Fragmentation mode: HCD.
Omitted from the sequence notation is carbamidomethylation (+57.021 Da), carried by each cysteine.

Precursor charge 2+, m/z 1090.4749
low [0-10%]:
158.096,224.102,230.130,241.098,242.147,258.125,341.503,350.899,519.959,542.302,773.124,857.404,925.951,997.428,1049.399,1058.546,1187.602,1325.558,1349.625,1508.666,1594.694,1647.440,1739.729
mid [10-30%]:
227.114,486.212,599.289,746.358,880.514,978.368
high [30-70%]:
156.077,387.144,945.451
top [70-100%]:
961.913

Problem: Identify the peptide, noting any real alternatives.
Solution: WAPSGSSCCEIAQFLVCAH
Reliability: firm, 99%

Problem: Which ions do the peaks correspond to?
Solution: {"y1 +H": 156.077, "y2 +A": 227.114, "y3 +C": 387.144, "y4 +V": 486.212, "y5 +L": 599.289, "y6 +F": 746.358, "y8 +AQ": 945.451, "y9 +I": 1058.546, "y10 +E": 1187.602, "y13 +SCC": 1594.694, "y17 2+": 961.913, "y18 2+ +A": 997.428, "b2 +WA": 258.125, "y7-NH3": 857.404, "a2": 230.130}

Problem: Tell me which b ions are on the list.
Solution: b2.

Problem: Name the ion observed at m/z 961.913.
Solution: Ion y17 2+ is the peak at m/z 961.913: the last 17 residues (PSGSSCCEIAQFLVCAH), charge 2+.

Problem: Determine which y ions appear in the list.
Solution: y1, y2, y3, y4, y5, y6, y8, y9, y10, y13, y17 and y18.